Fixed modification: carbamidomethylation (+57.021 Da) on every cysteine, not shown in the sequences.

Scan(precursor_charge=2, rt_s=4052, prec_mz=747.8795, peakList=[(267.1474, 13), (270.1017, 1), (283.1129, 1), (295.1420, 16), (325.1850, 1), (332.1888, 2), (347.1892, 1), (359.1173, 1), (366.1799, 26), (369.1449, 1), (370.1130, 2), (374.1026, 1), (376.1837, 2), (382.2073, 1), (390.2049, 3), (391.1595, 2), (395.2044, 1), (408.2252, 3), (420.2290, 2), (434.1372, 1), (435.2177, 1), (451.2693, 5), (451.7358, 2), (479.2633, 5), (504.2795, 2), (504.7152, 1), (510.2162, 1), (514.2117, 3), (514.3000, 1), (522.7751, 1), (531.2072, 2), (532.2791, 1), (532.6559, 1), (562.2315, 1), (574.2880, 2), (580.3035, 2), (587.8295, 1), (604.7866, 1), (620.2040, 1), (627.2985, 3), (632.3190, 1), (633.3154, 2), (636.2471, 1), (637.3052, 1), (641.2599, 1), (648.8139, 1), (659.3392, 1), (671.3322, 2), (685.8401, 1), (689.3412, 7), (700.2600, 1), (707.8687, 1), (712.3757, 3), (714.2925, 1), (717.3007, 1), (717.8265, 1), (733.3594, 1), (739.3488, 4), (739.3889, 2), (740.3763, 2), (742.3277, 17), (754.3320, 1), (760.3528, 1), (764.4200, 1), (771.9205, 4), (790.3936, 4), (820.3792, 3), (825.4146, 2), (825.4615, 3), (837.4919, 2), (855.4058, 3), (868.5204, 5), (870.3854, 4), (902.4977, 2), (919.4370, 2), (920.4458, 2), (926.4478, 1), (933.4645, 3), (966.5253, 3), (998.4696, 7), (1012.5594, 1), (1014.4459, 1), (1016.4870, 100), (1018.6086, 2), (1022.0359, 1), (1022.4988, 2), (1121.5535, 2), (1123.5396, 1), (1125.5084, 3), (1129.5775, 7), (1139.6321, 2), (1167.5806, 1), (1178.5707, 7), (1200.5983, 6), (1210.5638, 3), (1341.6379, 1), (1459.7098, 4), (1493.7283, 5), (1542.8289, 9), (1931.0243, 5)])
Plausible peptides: {"FFALPETGEIDQK": "99%"}
Modified residues: none
Formula: C69H103N15O22
Precursor error: +2.8 ppm
Backbone bonds with an ion: 8 of 12
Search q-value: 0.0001
Neutral mass: 1493.744 Da
Order not shown by the fragments: E9-I10, D11-K13
Fragment matches: y3 (390.2049) | y5 (632.3190) | y6 (689.3412) | y7 (790.3936) | y8 (919.4370) | y9 (1016.4870) | y10 (1129.5775) | y11 (1200.5983) | b2 (295.1420) | b3 (366.1799) | b4 (479.2633) | y6-H2O (671.3322) | y9-H2O (998.4696) | a2 (267.1474) | a4 (451.2693) | PETGE internal (514.2117) | PETGEI internal (627.2985)

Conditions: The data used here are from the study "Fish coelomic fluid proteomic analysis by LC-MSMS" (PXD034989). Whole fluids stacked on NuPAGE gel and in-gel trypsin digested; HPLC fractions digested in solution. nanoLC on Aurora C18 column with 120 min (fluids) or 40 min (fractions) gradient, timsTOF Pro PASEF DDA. The enzyme used for digestion was trypsin. The spectra were recorded on timsTOF Pro.